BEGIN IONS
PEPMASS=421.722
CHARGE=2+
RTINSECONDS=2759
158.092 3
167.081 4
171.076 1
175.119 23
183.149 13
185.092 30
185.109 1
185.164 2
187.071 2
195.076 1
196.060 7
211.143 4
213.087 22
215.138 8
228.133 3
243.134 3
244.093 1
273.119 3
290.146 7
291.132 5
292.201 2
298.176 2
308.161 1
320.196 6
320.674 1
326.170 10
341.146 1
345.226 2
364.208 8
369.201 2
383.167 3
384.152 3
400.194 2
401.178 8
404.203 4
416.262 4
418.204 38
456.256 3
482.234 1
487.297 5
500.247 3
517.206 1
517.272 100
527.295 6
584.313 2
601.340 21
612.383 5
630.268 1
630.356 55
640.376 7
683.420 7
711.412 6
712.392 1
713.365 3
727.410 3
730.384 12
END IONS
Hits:
* DPIVQDR | 99%
Modified residues: none | Elemental formula: C35H59N11O13 | Theoretical neutral mass: 841.4294 Da | Observed mass: 841.429 Da | Residues whose order the peaks leave open: none
Peak identities:
ion	m/z
y1-NH3	158.092
y1	175.119
int PI-CO	183.149
a2	185.092
b2-H2O	195.076
int PI	211.143
b2	213.087
int VQ	228.133
int QD	244.093
y2-NH3	273.119
y2	290.146
a3	298.176
b3-H2O	308.161
b3	326.170
y6²⁺	364.208
y3-H2O	400.194
y3-NH3	401.178
y3	418.204
y4-NH3	500.247
y4	517.272
y5	630.356
y6	727.410

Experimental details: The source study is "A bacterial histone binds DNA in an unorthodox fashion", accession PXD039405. Conditions of this sample: organism: Bdellovibrio bacteriovorus; material: cells; extract: whole cell extract; method: Q Exactive, HCD, 120 min gradient. Peptides were generated by digestion with trypsin. Fragmentation was done with HCD.